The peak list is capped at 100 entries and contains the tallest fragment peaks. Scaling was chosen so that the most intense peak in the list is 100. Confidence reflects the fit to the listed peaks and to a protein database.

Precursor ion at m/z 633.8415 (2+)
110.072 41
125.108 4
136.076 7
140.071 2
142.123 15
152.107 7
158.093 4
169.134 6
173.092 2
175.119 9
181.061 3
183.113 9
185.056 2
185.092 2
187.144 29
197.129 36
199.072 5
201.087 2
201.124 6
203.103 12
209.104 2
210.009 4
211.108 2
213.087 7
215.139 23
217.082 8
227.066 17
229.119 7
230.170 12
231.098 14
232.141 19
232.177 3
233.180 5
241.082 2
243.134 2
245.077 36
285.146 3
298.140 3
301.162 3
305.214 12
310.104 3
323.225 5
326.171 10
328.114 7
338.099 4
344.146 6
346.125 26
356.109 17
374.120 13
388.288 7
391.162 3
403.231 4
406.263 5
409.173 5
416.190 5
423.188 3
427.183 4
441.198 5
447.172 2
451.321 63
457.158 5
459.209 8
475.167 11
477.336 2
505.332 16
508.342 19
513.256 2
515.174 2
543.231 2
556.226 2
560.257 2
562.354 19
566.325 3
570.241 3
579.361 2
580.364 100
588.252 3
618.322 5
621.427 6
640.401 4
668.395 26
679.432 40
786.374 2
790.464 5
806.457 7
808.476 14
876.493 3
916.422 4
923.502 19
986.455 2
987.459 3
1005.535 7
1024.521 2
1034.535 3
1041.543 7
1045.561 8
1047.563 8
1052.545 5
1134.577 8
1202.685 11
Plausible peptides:
  LTEDEVEK[TMTpro], secure, 99%
Modified residues: a TMTpro tag on K8
Chemical formula: C48[13C]7H92N10[15N]2O21
Calculated mass: 1265.6676 Da
Mass error: +0.7 ppm
Intensity explained: 49%
Bonds covered: 6 of 7
Neutral mass: 1265.668 Da
Residues whose order the peaks leave open: L1-T2
Peak labels: a2 187.14, b2-H2O 197.13, b2 215.14, intact tag 305.21, b3-H2O 326.17, internal-TED-H2O 328.11, internal-DEV 344.15, internal-TED 346.13, internal-EDE-H2O 356.11, internal-EDE 374.12, b4-H2O 441.20, y1 451.32, b4 459.21, internal-TEDE 475.17, a5 560.26, y2-H2O 562.35, b5-H2O 570.24, y2 580.36, b5 588.25, y3 679.43, y4-H2O 790.46, y4 808.48, y5 923.50, y6-H2O 1034.54, y6 1052.55

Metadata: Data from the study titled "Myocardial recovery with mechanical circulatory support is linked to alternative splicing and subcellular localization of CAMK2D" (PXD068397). The sample comes from Homo sapiens. The peptides result from digestion with trypsin. Analysis was carried out on Q Exactive HF-X. Fragment peaks have been charge-reduced to 1+ wherever their charge could be determined.